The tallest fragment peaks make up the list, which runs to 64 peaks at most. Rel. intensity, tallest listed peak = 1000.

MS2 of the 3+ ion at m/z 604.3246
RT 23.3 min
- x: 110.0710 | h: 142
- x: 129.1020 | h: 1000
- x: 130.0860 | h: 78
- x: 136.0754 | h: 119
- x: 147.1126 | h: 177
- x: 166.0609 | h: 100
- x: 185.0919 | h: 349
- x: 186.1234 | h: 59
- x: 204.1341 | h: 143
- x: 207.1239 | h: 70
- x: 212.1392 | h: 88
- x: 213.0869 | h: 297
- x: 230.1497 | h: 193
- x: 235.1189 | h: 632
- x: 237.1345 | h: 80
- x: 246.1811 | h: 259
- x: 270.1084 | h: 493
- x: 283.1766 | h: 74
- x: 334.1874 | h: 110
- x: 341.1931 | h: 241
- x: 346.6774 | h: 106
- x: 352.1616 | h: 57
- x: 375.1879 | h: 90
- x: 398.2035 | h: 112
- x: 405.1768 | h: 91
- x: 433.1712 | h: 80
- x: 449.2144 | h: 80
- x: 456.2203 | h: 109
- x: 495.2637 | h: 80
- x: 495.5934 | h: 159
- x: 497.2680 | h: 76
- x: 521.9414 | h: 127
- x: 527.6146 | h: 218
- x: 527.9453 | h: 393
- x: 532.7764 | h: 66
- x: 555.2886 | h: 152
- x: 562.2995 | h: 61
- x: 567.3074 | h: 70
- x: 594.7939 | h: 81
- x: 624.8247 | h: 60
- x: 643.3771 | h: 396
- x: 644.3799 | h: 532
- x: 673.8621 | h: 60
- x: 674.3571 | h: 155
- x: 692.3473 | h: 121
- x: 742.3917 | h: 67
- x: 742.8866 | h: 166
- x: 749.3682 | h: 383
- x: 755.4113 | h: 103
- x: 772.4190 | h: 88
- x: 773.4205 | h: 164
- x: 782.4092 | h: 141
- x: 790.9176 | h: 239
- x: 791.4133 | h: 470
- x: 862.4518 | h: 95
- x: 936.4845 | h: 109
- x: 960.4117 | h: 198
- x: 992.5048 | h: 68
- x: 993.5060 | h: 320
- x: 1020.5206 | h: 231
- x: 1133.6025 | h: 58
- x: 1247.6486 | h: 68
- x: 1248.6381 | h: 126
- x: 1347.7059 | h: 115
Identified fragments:
147.1126: y1 +K
204.1341: y2 +G
341.1931: y3 +H
456.2203: y4 +D
555.2886: y5 +V
692.3473: y6 +H
346.6774: y6^2
749.3682: y7 +G
375.1879: y7^2
862.4518: y8 +I
1020.5206: y10 +GT
1133.6025: y11 +I
567.3074: y11^2
1248.6381: y12 +N[+0.9840]
624.8247: y12^2
1347.7059: y13 +V
674.3571: y13^2
742.8866: y14^2 +H
495.5934: y14^3
791.4133: y15^2 +P
527.9453: y15^3
230.1497: b2 +TK
129.1020: y1-18
130.0860: y1-17
186.1234: y2-18
782.4092: y15-18^2
212.1392: b2-18
334.1874: int. PHV
352.1616: int. HVN[+0.9840]
449.2144: int. PHVN[+0.9840]
562.2995: int. PHVN[+0.9840]I
110.0710: imm H
Potential peptides:
1) TKPHVN[+0.9840]IGTIGHVDHGK (near certain)
PTMs: deamidation on N6 | Mass error: +1.9 ppm | Cleavages seen: 14 of 16 | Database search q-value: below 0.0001 | Taxon: Prevotella intermedia

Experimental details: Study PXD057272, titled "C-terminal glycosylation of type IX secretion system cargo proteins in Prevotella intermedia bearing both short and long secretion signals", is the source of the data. Species of origin: Prevotella intermedia ATCC 25611 = DSM 20706. Anaerobic culture 24 h; membrane, vesicle and culture fluid fractions; partial TFMS deglycosylation; SDS-PAGE into 12 gel segments, in-gel trypsin digestion; nanoLC-MS/MS on Orbitrap Fusion Lumos with FAIMS (-25/-45 V), HCD and targeted CID. Experimental condition: strain: ATCC 25611; medium: brain-heart infusion and tryptic soy broth with hemin, vitamin K and cysteine; time: 24 h growth. Peptides were generated by digestion with trypsin. Run on Orbitrap Fusion Lumos.